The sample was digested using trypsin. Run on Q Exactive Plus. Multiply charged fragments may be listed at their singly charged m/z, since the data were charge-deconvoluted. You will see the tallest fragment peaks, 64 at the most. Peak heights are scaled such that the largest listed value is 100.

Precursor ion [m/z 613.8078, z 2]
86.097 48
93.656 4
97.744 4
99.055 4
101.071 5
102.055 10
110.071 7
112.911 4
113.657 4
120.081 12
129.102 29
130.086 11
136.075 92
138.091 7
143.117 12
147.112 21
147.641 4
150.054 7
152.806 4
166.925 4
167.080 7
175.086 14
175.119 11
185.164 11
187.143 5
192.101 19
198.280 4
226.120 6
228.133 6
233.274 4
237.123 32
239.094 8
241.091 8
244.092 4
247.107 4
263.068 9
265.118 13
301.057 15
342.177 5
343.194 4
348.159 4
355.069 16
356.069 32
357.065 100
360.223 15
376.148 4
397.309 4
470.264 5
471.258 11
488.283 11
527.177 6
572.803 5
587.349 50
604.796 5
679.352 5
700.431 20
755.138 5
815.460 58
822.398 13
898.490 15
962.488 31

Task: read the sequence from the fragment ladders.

Charge 2+ and m/z 613.8078 put the neutral mass of the precursor at 1225.601 Da.

y series read C-terminus first; origin at water plus a proton (19.018):
y1 147.112: +128.094 = K
y3 360.223: +213.111 = a gap that fits G + R, or N + V (order open)
y4 488.283: +128.060 = Q
y5 587.349: +99.066 = V
y6 700.431: +113.082 = L/I
y7 815.460: +115.029 = D
y8 962.488: +147.028 = M(+15.99)
The last y ion falls 264.12 short of MH+, which corresponds to a gap that fits T + Y (order open)

Stepping through the b ions from the N-terminus, beginning from a proton (1.007):
b2 265.118: +264.111 = a gap that fits T + Y (order open)
b4 527.177: +262.059 = a gap that fits D + M(+15.99) (order open)

From these steps alone: [gap 264.111]M[+15.9949]DLVQ[gap 213.111]K. Each L may be isoleucine.

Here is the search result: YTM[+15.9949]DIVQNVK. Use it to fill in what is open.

YT accounts for the 264.111 gap (calc. 264.111).
NV accounts for the 213.111 gap (calc. 213.111).
Whole peptide: calculated 1225.601 Da, measured 1225.601.

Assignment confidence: very strong
Assignments:
immonium L/I 86.10
immonium Q 101.07
y1-H2O 129.10
y1-NH3 130.09
immonium Y 136.08
y1 147.11
int VQ 228.13
a2 237.12
b2-H2O 247.11
int M[+15.9949]D 263.07
b2 265.12
int VQN 342.18
y3-NH3 343.19
y3 360.22
y4-NH3 471.26
y4 488.28
b4 527.18
y5 587.35
p-H2O++ 604.80
y6 700.43
y7 815.46
y8-CH4SO 898.49
y8 962.49